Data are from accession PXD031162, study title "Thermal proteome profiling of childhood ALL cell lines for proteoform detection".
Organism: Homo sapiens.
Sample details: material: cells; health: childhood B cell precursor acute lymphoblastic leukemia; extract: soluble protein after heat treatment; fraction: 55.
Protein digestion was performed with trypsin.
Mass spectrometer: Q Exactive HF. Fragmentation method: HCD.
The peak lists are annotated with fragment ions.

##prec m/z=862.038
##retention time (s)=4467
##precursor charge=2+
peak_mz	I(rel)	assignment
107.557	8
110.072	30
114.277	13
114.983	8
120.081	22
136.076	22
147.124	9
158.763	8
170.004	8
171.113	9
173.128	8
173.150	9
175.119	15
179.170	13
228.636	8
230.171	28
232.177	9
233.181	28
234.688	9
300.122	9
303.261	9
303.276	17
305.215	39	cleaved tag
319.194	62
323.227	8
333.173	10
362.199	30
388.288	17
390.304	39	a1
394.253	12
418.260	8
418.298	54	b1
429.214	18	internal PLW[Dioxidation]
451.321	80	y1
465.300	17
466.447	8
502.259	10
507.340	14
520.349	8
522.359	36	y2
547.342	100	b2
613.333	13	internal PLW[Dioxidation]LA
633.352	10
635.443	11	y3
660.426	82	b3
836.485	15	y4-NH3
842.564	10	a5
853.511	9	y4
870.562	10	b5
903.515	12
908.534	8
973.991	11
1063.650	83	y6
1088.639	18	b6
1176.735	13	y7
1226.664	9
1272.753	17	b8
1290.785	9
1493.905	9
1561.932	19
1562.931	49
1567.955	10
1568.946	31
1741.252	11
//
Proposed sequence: [TMTpro]-LELPLW[Dioxidation]LAK[TMTpro] (0.90)
Modifications: a TMTpro tag on the N-terminus, dioxidation on W6 and a TMTpro tag on K9
Formula: C70[13C]14H137N13[15N]4O20
Theoretical neutral mass: 1722.0577 Da
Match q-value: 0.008